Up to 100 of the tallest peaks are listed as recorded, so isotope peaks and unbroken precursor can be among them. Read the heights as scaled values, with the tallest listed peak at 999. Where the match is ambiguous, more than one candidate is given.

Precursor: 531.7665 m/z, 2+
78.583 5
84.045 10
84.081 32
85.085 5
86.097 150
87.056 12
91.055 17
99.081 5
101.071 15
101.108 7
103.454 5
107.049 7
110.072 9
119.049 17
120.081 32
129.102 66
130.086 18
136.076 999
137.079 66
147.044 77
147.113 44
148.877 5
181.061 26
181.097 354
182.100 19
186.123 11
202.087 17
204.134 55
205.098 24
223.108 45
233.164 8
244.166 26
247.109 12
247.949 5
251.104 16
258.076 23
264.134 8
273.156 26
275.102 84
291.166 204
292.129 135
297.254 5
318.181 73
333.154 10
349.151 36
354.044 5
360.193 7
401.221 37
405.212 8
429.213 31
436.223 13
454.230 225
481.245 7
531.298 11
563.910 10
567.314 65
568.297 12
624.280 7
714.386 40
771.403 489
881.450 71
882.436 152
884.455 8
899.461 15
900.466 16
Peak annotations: y1+ (147.113) | y2+ (204.134) | y3+ (291.166) | y4+ (454.230) | y5+ (567.314) | y6+ (714.386) | y7+ (771.403) | y8+ (899.461) | b2+ (292.129) | b3+ (349.151) | y1-H2O+ (129.102) | y1-NH3+ (130.086) | y2-H2O+ (186.123) | y3-H2O+ (273.156) | y4-H2O+ (436.223) | y8-H2O+ (881.450) | y8-NH3+ (882.436) | b2-NH3+ (275.102) | a2+ (264.134) | int(GF) (205.098) | int(YS-CO) (223.108) | int(YS) (251.104) | int(GFI) (318.181) | int(QGF) (333.154) | int(GFIY) (481.245) | Q-NH3 immonium (84.045) | K-NH3 immonium (84.081) | L/I immonium (86.097) | Q immonium (101.071) | K immonium (101.108) | F immonium (120.081) | Y immonium (136.076) | K-NH3 immonium isotope (85.085) | Y immonium isotope (137.079) | y8+ isotope (900.466)
Suggested sequence: YQGFIYSGK
Probability: 99%
Close rivals: none close
Modified residues: none
Formula: C51H71N11O14
Precursor mass error: +0.2 ppm
Matched intensity: 81%
Bonds covered: 8 of 8
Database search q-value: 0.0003
Protein's organism: Flavobacterium johnsoniae
Neutral mass: 1061.518 Da
Order not shown by the fragments: none

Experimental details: Species: Flavobacterium johnsoniae. Peptides were produced with trypsin as the protease. The peptides were measured on Q Exactive Plus. Multiply charged fragments may be listed at their singly charged m/z, since the data were charge-deconvoluted.